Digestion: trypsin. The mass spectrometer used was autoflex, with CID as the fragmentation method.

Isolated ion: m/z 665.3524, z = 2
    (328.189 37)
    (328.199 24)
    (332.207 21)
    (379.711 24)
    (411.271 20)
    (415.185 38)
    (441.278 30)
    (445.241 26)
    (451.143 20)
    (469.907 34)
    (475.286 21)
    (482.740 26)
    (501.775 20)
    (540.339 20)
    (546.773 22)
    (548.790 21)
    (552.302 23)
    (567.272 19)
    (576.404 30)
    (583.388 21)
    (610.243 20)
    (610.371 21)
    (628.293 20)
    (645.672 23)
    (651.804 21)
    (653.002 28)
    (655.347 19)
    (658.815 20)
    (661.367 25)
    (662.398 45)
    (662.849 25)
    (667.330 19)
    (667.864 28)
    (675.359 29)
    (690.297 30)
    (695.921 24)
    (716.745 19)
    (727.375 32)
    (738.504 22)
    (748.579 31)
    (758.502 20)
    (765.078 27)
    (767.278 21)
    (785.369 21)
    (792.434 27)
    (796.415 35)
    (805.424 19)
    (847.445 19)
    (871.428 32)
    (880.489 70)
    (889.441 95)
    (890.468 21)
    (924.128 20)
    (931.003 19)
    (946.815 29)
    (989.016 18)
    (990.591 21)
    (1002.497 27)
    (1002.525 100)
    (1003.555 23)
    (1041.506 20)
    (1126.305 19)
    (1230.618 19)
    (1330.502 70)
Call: DVLIVESGWPSK (very likely, 85%)
Mass error: -5.5 ppm
Backbone bonds with an ion: 3 of 11
Precursor neutral mass: 1328.690 Da
Order not fixed by the main ion series: D1-L3, E6-K12
Peak annotations:
b3	328.189
b4	441.278
y9++	501.775
b5	540.339
y8-H2O	871.428
y8	889.441
y9	1002.525